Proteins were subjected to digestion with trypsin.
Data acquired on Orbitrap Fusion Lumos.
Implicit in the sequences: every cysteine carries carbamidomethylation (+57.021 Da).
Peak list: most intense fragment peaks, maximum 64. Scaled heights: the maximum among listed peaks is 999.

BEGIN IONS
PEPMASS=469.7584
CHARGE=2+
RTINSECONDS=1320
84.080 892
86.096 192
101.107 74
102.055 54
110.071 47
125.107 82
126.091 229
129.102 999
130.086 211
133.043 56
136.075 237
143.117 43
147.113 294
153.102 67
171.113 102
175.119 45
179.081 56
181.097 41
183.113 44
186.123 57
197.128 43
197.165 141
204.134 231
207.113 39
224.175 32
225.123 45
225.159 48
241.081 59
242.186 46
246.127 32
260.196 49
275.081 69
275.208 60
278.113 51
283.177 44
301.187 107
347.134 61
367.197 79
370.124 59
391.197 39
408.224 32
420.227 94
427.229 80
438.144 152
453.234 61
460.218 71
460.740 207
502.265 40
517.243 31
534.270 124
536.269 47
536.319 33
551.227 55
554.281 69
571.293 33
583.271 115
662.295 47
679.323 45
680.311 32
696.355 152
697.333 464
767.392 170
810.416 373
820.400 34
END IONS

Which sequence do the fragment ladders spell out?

The precursor at m/z 469.7584, charge 2+, has a neutral mass of 937.502 Da.

y series | from C-terminus | start H2O + H+ (19.018):
y1 147.113: +128.095 = K
y2 260.196: +113.083 = L/I
y3 420.227: +160.031 = C(+57.02)
y4 534.270: +114.043 = N
y5 697.333: +163.063 = Y
y6 810.416: +113.083 = L/I
From the last y ion to the intact peptide (MH+): 128.09 = K

The b ions, taken from the N-terminus, build up from a proton (1.007):
b2 242.186: +241.179 = perhaps K + L/I (order unknown)
b(n) 679.323: +437.137 = an unassigned stretch
Whole peptide (MH+, less water) minus the last b ion: 241.18 = perhaps K + L/I (order unknown)

The spectrum matches KLYNCIK, whose calculated mass is 937.506 Da. Note that the steps do not separate L from I.

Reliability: 99%
Assignments: 84.08: imm(K-NH3) | 86.10: imm(L/I) | 101.11: a(1) | 129.10: y(1)-H2O | 130.09: y(1)-NH3 | 133.04: imm(C(cam)) | 136.08: imm(Y) | 147.11: y(1) | 224.18: b(2)-H2O | 225.16: b(2)-NH3 | 242.19: b(2) | 260.20: y(2) | 391.20: LYN internal | 420.23: y(3) | 438.14: YNC internal | 502.27: b(4)-NH3 | 517.24: y(4)-NH3 | 534.27: y(4) | 551.23: LYNC internal | 662.30: b(5)-NH3 | 679.32: b(5) | 680.31: y(5)-NH3 | 697.33: y(5) | 810.42: y(6)